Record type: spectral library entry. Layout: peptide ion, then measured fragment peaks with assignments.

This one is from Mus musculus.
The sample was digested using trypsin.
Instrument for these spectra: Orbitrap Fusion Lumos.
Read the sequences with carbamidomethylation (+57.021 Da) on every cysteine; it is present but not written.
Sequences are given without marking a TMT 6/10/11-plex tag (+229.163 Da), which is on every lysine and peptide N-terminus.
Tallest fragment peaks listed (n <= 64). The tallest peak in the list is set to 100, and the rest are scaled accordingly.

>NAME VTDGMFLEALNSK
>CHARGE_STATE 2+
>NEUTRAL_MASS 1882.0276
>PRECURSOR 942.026
m/z	Abund [%]	Ion
230.171	100	whole tag
545.314	37	b3
733.377	24	b5
880.445	23	b6
301.244	22	a1
329.239	21	b1
602.336	18	b4
376.277	16	y1
577.352	15	y3
1122.571	14	b8
463.309	14	y2
705.381	13	a5
993.529	11	b7
473.329	10
761.473	10	y5
852.449	9	a6
690.436	9	y4
120.081	8	imm. F
430.287	8	b2
890.515	7	y6
1193.607	7	b9
188.160	6
176.160	5
173.150	4
248.181	4
186.153	4
274.104	4	int. TDG
1003.600	4	y7
386.261	3
965.534	3	a7
229.167	3
560.326	3	y3-NH3
1338.731	3	y10
1094.574	2	a8
1306.690	2	b10
657.415	2
314.172	2	int. LEA
447.314	2
1150.666	2	y8
558.800	2
329.146	2
1116.590	2
402.292	2	a2
501.287	2
405.145	2	int. TDGM
175.157	2
336.139	2	int. GMF
304.097	2	int. DGM
1554.806	2	y12
233.165	2	int. FL-CO
261.160	2	int. FL
1725.906	2
175.119	2
657.378	2
543.298	2
872.505	2	y6-H2O
390.203	2	int. FLE
243.134	2	int. LE
588.319	2
461.240	2	int. FLEA
451.165	1	int. DGMF
616.340	1
647.287	1
313.245	1
How sure: 0.99

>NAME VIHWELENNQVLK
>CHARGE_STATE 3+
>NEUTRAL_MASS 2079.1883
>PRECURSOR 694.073
m/z	Abund [%]	Ion
579.383	100	b3
159.092	86	imm. W
489.361	76	y2
442.324	63	b2
376.277	57	y1
447.756	54	b5 2+
230.171	53	whole tag
329.239	37	b1
588.429	32	y3
383.234	20	b4 2+
551.388	20	a3
894.504	17	b5
290.195	16	b3 2+
301.244	13	a1
504.299	12	b6 2+
765.457	11	b4
433.759	11
699.462	9	y4-NH3
248.181	9
316.130	9	int. WE
414.329	8	a2
716.488	7	y4
568.820	7	b7 2+
737.466	6	a4
369.237	5
215.140	5	int. EL-CO
323.099	5
226.083	5	int. EN-H2O
299.103	5
243.109	5	int. NQ
170.060	5
598.413	5
340.126	5
830.530	4	y5
683.363	4	b9 2+ iso1
357.153	4	int. NNQ
682.863	4	b9 2+
120.081	4
229.094	4	int. NN
324.706	4
243.134	4	int. EL
803.436	4
276.198	4
1007.588	4	b6
625.843	4	b8 2+
499.346	4
197.129	3
212.067	3
183.113	3
324.146	3	int. HW
674.852	3	b9-NH3 2+ iso1
944.573	3	y6
132.077	3
866.510	3	a5
389.227	3
802.435	3
188.160	3
674.354	3	b9-NH3 2+
132.081	3
341.110	3
412.187	3
1056.595	2	y7-NH3
318.706	2
244.093	2	int. EN
How sure: 0.99

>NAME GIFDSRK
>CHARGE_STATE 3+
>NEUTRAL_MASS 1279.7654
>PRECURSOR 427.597
m/z	Abund [%]	Ion
230.171	100	whole tag
310.209	79	y3 2+
262.151	58
376.276	49	y1
662.372	49	b4
400.276	35	b2
287.192	32	b1
120.081	30	imm. F
372.282	26	a2
461.284	15
248.181	15
464.293	15
547.345	14	b3
227.114	12
244.141	10	int. SR
519.350	9	a3
175.119	9
188.160	9
462.261	8
258.179	8	y2-NH3 2+
463.284	8
602.383	7	y3-NH3
515.351	7	y2-NH3
563.332	6
186.153	5
259.197	5	a1
590.387	5
768.399	5
158.093	5
970.541	4
456.339	4
964.521	4
444.256	4
390.246	4
447.267	4
717.410	4	y4-NH3
301.695	4	y3-NH3 2+
972.535	4
237.168	4
280.684	4
173.150	4
343.255	4
203.128	4
309.707	4
245.125	3
473.329	3
864.479	3	y5-NH3
229.167	3
433.298	3
255.156	3
561.828	3
176.160	3
409.166	3
564.372	3
386.261	3
313.244	3
263.103	3	int. FD
537.299	2
329.239	2
295.204	2
526.310	2
218.150	2
696.429	2
765.390	2
How sure: 0.99

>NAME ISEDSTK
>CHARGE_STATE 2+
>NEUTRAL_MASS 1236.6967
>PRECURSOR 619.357
m/z	Abund [%]	Ion
230.171	100	whole tag
376.277	27	y1
1080.577	20
602.355	16
674.357	16	b4
564.356	13	y3
1083.586	13
895.458	13	y6
1079.576	12
315.260	11	a1
345.198	10
175.119	10
248.181	9
601.370	9
343.255	8	b1
188.160	7
586.829	7
1008.541	6
176.160	6
477.325	6	y2
430.287	5	b2
761.389	5	b5
587.349	5
173.150	5
632.347	5
679.384	4	y4
880.448	4
491.323	4
866.411	4
862.437	4	b6
186.153	4
1063.562	3
273.213	3
359.214	3
1062.561	3
1065.568	3
559.331	3	b3
317.203	3
610.351	3	prec-H2O 2+
175.157	3
536.307	3
808.424	3	y5
779.394	3
158.093	3
331.219	3
459.314	2	y2-H2O
490.320	2
1015.525	2
733.395	2	a5
572.326	2
1018.533	2
765.362	2
606.368	2
229.167	2
404.235	2
701.367	2
1016.555	2
330.271	2
892.477	2
531.335	2	a3
673.336	2
715.421	2
531.299	2
136.076	2
How sure: 0.99